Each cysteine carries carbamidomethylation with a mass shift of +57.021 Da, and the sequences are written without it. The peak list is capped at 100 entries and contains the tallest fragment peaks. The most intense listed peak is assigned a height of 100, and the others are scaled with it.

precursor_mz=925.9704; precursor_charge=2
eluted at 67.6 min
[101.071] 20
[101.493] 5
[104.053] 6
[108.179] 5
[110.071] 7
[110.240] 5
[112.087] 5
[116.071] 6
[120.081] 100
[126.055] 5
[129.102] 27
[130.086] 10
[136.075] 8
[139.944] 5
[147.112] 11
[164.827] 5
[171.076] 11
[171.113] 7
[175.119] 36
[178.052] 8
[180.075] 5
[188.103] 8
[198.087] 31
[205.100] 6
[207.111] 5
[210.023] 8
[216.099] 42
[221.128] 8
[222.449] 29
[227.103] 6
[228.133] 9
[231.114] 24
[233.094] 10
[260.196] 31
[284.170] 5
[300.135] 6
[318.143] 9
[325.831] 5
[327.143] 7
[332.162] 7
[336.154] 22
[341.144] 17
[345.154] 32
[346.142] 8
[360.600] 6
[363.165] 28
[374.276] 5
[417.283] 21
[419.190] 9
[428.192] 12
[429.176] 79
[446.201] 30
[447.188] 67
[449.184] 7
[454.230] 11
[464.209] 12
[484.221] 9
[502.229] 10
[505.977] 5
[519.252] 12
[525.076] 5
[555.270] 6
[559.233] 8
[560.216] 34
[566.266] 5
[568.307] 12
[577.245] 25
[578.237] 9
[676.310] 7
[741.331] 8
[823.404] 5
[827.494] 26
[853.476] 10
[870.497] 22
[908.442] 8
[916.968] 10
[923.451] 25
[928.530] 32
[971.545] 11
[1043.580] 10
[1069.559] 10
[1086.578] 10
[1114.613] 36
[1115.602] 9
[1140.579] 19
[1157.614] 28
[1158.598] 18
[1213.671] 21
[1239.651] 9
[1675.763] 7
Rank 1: QSFTMVADTPEN(+0.98)LRLK (fair) or QSFTMVADTPENLR(+0.98)LK (speculative)
The fragments leave the site open.
Ions assigned, taking the likeliest candidate: [(147.11, "y(1)"), (260.20, "y(2)"), (870.50, "y(7)"), (971.55, "y(8)"), (1086.58, "y(9)"), (1157.61, "y(10)"), (216.10, "b(2)"), (363.17, "b(3)"), (464.21, "b(4)"), (129.10, "y(1)-H2O"), (130.09, "y(1)-NH3"), (853.48, "y(7)-NH3"), (1069.56, "y(9)-NH3"), (1140.58, "y(10)-NH3"), (1239.65, "y(11)-NH3"), (198.09, "b(2)-H2O"), (345.15, "b(3)-H2O"), (346.14, "b(3)-NH3"), (446.20, "b(4)-H2O"), (447.19, "b(4)-NH3"), (577.25, "b(5)-H2O"), (676.31, "b(6)-H2O"), (101.07, "a(1)"), (188.10, "a(2)"), (916.97, "precursor-H2O²⁺"), (171.11, "internal VA"), (205.10, "internal TM-CO"), (227.10, "internal PE"), (231.11, "internal MV"), (233.09, "internal TM"), (318.14, "internal SFT-H2O"), (332.16, "internal TMV"), (336.15, "internal SFT"), (104.05, "imm. M"), (112.09, "imm. R-NH3"), (120.08, "imm. F")]

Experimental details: Taxon: Homo sapiens. Sample conditions: material: colon tissue; method: LC-MS/MS, Q Exactive HF. The proteins had been digested by trypsin. Fragmented using HCD.